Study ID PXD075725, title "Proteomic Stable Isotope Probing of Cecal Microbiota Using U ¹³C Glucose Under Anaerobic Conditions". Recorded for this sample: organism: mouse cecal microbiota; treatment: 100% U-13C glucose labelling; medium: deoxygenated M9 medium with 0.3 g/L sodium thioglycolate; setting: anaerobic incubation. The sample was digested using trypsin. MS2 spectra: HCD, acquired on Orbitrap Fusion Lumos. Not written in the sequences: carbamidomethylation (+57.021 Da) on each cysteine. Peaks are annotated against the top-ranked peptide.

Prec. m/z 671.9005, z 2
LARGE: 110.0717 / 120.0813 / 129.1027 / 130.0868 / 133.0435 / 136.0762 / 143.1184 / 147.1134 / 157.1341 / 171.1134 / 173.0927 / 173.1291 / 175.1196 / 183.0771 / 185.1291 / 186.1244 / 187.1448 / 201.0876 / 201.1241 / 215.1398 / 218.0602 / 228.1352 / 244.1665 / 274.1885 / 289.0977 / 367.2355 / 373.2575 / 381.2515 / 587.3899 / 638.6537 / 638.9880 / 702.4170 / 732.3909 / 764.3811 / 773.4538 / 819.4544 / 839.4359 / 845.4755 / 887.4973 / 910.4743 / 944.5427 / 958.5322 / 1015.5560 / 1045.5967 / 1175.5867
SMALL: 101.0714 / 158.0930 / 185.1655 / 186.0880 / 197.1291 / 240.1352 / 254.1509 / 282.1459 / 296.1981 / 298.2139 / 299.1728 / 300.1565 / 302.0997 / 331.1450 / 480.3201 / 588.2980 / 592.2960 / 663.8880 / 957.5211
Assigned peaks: y1 (147.11) | y6 (732.39) | y7 (845.48) | y8 (944.54) | y9 (1045.60) | b2 (185.13) | b3 (298.21) | y1-H2O (129.10) | y1-NH3 (130.09) | b4-H2O (381.25) | b5-H2O (480.32) | a2 (157.13) | imm. Q (101.07)
Best candidate: LALTVIAQEEKK - confident
Molecular formula: C60H107N15O19
Calculated mass: 1341.7868 Da
Precursor error: -0.2 ppm
Matched intensity: 24%
Backbone bonds with an ion: 6 of 11